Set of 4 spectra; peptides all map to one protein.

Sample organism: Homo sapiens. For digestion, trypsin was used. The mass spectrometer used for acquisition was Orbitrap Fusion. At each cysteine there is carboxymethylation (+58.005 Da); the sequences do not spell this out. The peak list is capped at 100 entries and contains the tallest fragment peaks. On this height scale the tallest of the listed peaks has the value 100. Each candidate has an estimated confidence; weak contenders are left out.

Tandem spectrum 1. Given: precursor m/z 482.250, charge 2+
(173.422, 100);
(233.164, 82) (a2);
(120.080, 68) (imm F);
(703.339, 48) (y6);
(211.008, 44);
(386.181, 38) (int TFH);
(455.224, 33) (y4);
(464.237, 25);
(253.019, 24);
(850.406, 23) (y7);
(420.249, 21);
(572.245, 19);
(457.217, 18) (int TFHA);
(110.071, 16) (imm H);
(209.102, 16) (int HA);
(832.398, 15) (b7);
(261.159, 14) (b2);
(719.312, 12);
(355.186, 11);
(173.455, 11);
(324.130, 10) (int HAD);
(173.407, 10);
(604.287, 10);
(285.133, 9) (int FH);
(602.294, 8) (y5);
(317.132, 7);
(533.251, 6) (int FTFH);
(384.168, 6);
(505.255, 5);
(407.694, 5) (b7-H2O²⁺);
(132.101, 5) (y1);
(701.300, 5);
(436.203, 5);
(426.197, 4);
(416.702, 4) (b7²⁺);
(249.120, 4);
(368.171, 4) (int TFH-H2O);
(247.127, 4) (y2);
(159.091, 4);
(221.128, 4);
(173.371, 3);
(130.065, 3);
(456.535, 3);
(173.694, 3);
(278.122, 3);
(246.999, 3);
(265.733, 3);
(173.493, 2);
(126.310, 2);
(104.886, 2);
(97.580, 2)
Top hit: LFTFHADI (secure)

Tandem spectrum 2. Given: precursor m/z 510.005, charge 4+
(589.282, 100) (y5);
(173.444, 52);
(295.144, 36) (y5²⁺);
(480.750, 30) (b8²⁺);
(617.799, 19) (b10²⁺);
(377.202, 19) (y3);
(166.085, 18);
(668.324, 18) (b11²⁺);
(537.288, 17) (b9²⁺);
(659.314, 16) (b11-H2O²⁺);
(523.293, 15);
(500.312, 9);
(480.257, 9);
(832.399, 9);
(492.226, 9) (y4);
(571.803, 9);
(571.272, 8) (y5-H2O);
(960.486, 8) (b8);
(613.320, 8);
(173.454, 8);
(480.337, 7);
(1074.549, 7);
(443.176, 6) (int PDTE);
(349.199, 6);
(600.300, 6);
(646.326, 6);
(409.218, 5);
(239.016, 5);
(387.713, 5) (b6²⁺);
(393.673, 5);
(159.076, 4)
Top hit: KLFTFHADICTLPDTEK (secure)

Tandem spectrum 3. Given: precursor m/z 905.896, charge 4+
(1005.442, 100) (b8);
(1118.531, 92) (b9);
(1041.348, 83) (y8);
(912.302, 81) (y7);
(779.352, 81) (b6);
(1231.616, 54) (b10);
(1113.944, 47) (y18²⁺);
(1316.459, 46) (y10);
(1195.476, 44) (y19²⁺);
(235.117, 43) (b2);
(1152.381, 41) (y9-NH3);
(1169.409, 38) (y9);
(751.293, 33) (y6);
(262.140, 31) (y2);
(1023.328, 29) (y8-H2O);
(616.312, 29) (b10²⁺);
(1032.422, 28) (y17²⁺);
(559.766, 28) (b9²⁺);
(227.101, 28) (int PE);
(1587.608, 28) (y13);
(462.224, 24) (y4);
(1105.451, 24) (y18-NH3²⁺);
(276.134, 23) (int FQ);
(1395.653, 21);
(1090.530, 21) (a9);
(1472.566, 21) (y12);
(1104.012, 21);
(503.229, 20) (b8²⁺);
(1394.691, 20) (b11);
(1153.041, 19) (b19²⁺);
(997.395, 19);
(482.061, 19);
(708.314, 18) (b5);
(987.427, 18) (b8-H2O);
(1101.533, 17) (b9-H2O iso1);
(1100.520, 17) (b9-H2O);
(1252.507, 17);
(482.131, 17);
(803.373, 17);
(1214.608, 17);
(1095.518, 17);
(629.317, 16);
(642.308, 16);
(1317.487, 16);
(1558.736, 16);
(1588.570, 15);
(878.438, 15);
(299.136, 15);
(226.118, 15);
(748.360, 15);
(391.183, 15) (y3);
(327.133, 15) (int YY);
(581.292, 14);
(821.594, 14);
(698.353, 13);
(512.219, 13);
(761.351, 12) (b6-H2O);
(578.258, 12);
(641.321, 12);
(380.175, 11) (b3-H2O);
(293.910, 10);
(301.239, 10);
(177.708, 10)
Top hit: HPYFYAPELLYYANKYN[Deamidated]GVFQECCQAEDK (probable); alternatively HPYFYAPELLYYAN[Deamidated]KYNGVFQECCQAEDK (outside chance)
The doubt is over which residue is modified.

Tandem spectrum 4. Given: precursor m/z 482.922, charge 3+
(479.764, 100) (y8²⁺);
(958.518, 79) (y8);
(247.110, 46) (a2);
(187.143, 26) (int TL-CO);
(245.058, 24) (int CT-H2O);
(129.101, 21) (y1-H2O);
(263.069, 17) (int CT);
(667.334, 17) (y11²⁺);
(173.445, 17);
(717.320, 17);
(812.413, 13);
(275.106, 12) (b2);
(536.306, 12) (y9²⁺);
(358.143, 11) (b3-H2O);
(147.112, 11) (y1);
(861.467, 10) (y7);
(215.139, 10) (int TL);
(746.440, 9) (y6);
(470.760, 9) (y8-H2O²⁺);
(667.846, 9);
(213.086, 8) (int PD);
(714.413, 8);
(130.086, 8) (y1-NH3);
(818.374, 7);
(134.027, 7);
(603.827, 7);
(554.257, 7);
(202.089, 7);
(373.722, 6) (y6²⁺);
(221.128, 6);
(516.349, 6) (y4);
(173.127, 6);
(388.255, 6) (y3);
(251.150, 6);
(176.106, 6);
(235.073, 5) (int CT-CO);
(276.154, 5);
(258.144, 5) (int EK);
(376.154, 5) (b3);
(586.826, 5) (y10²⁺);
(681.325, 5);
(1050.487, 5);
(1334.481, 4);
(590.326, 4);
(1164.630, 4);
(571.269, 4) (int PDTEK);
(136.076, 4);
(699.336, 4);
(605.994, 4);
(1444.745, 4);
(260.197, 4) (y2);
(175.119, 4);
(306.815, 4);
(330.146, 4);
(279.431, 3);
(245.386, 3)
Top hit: ICTLPDTEKQIK (secure)

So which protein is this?
Albumin (ALB, P02769, Bos taurus).

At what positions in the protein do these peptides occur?
HPYFYAPELLYYANKYNGVFQECCQAEDK (169-197), KLFTFHADICTLPDTEK (528-544), LFTFHADI (529-536), ICTLPDTEKQIK (536-547).

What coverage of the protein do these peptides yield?
Covered residues: 49/607 (8%).